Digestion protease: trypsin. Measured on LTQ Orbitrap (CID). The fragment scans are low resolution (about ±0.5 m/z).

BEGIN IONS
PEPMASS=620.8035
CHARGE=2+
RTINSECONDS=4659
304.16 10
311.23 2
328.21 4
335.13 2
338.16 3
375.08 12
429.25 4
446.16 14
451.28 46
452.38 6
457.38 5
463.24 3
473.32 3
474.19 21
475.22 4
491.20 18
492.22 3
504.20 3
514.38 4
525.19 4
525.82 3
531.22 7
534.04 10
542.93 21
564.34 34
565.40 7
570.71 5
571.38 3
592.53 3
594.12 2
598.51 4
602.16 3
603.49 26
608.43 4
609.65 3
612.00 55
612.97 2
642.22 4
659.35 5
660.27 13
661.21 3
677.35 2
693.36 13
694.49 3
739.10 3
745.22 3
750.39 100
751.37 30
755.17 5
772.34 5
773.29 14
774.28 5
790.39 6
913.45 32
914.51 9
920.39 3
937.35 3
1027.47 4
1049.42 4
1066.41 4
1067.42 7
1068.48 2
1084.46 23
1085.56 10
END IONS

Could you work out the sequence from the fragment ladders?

The 2+ precursor at m/z 620.8035 corresponds to a neutral mass of 1239.592 Da.

y-ion ladder, read starting at the C-terminus, from H2O plus a proton (19.018):
y2 304.16: +285.14 = a mass that would fit E + R, or V + W
y3 451.28: +147.12 = F
y4 564.34: +113.06 = L/I
y5 693.36: +129.02 = E
y6 750.39: +57.03 = G
y7 913.45: +163.06 = Y
y8 1027.47: +114.02 = N
y9 1084.46: +56.99 = G
Subtracting the last y ion from MH+: 156.14 = a mass that would fit R, or G + V

The b ladder begins at 1.007 (a proton) and is read from the N-terminus:
b ion 328.21: +327.20 = an unread stretch
b ion 491.20: +162.99 = Y
b ion 677.35: +186.15 = a mass that would fit W, or A + D, or E + G, or S + V
b ion 790.39: +113.04 = L/I
Subtracting water and the last b ion from MH+: 432.20 = an unread stretch

From these steps alone: (156.14 Da)GNYGELF(285.14 Da). Mass does not tell L from I, so L stands for either.

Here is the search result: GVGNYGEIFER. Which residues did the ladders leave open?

156.14 Da is GV, whose residues add up to 156.090.
285.14 Da is ER, whose residues add up to 285.144.
Calculated mass 1239.588 Da; observed 1239.592 Da.

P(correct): 0.99
Matched peaks: y2 304.16, b4-NH3 311.23, b4 328.21, y3 451.28, y3 isotope 452.38, a5 463.24, b5-H2O 473.32, b5-NH3 474.19, b5-NH3 isotope 475.22, b5 491.20, b5 isotope 492.22, b6-NH3 531.22, y9++ 542.93, y4 564.34, y4 isotope 565.40, parent-H2O++ 612.00, b7-H2O 659.35, b7-NH3 660.27, b7-NH3 isotope 661.21, b7 677.35, y5 693.36, y5 isotope 694.49, y6 750.39, y6 isotope 751.37, b8-H2O 772.34, b8-NH3 773.29, b8-NH3 isotope 774.28, b8 790.39, y7 913.45, y7 isotope 914.51, b9-NH3 920.39, y8 1027.47, b10-NH3 1049.42, y9 1084.46, y9 isotope 1085.56